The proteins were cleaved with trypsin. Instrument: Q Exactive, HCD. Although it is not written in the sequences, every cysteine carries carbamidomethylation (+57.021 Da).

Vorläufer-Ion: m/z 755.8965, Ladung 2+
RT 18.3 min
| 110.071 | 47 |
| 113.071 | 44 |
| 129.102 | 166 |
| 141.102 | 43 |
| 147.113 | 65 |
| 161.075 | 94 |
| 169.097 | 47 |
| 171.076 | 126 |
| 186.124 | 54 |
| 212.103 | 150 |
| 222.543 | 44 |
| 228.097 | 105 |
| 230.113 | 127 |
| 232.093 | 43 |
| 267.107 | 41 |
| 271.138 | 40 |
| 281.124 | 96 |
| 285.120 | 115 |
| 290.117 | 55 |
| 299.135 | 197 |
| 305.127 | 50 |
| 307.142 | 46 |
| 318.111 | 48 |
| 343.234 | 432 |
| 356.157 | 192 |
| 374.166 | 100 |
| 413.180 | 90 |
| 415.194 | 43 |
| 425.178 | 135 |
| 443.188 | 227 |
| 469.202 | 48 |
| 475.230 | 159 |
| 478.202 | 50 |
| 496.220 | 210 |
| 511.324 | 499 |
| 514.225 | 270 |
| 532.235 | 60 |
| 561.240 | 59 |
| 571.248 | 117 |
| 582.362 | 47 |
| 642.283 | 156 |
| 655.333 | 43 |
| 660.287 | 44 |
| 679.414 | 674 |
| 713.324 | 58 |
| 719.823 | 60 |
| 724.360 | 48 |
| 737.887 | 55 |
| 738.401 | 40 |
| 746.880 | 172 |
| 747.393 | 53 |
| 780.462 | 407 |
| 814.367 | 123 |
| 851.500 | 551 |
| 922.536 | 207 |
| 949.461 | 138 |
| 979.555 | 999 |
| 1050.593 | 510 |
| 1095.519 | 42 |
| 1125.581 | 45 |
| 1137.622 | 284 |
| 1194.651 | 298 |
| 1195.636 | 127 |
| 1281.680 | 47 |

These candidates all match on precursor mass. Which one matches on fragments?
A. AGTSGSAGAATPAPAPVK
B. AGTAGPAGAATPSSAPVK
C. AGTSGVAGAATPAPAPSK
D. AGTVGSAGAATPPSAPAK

A, namely AGTSGSAGAATPAPAPVK. Tally of matched b and y ions: 16 for A, 4 for B, 6 for C and 4 for D.

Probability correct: 99%
Fragment ions: 147.113 y1; 343.234 y3; 511.324 y5; 582.362 y6; 679.414 y7; 780.462 y8; 851.500 y9; 922.536 y10; 979.555 y11; 1050.593 y12; 1137.622 y13; 1194.651 y14; 1281.680 y15; 230.113 b3; 374.166 b5; 532.235 b7; 129.102 y1-H2O; 212.103 b3-H2O; 299.135 b4-H2O; 356.157 b5-H2O; 443.188 b6-H2O; 514.225 b7-H2O; 571.248 b8-H2O; 642.283 b9-H2O; 713.324 b10-H2O; 814.367 b11-H2O; 141.102 internal-PA-CO; 169.097 internal-PA; 232.093 internal-SGS; 271.138 internal-AGAA